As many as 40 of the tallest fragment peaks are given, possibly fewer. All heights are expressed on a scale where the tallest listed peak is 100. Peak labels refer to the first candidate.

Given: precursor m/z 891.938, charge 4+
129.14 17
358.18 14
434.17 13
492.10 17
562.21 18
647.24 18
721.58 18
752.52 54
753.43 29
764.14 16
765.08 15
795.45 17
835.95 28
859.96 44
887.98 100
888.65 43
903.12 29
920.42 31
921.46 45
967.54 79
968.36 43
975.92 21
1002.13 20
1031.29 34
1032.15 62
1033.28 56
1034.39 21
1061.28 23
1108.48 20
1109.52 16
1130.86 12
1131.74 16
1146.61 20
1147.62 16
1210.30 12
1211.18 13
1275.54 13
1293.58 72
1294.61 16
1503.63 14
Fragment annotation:
- 967.54: b16++
- 752.52: y12++
- 1031.29: b17++
- 920.42: y7
- 903.12: b15++
- 1002.13: b25+++
- 1146.61: y9
- 562.21: y4
- 721.58: b12++
- 1147.62: y9 iso1
- 764.14: b19+++
- 1503.63: y12
- 434.17: y3
- 1275.54: y10
- 1130.86: b28+++
- 1210.30: b20++
Matches:
#1 EVRPNIMDRSNEYSIEKPMEILDQDKQMR (prob. 90%)
Mods: none; Explained intensity: 34%; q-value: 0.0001; Stretches of unproven order: E1-E12, Y13-I15, P18-M19, D23-D25, Q27-M28

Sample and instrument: The sample originates from Xenopus laevis. Experimental condition: material: egg extract; extract: biotinylated H3.3 N-terminal tail peptide pull-down, streptavidin beads. Proteolysis: trypsin. MS instrument: Orbitrap Fusion | fragmentation: HCD. Expect fragment mass errors of up to 0.5 m/z.